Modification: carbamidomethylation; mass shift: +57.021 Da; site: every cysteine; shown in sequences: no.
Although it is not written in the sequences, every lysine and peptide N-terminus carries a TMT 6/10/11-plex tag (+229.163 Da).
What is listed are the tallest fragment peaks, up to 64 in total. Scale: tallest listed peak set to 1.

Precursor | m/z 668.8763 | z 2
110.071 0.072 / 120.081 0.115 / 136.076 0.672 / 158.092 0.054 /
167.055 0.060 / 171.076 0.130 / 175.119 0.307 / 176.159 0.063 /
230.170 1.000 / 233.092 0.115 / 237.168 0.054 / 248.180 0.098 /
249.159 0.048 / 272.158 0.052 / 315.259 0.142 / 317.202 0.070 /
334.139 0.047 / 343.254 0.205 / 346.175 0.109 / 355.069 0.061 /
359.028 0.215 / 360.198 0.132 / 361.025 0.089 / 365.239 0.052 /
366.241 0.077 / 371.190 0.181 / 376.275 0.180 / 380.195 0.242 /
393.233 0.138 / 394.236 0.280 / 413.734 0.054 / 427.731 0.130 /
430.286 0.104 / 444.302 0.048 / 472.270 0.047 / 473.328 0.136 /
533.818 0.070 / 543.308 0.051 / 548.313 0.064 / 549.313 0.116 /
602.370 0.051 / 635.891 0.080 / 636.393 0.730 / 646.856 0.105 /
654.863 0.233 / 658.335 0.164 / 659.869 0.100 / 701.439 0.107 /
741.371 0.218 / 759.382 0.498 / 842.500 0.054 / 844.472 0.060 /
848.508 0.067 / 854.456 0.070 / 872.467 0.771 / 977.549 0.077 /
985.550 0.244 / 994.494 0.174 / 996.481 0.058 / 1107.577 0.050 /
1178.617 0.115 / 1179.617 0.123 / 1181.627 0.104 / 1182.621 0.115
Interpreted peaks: 175.12: y1 +R; 360.20: y3 +NA; 994.49: y9; 343.25: b1 +I; 444.30: b2 +T; 602.37: b4 +GT; 701.44: b5 +V; 848.51: b6 +F; 977.55: b7 +E; 158.09: y1-NH3; 315.26: a1; 473.33: a3; 659.87: p-H2O^2; 120.08: immonium F; 230.17: tag ion
Putative peptide: ITGTVFENAR [fairly confident, 90%]
Matched intensity: 26%; Precursor neutral mass: 1335.738 Da; Peptide ends: one end was not made by the enzyme

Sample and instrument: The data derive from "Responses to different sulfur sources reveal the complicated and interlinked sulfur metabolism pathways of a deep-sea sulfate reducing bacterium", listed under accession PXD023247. The sample was obtained from Oceanidesulfovibrio marinus. Proteins were cut into peptides with trypsin. Spectra from Q Exactive Plus, fragmentation method HCD.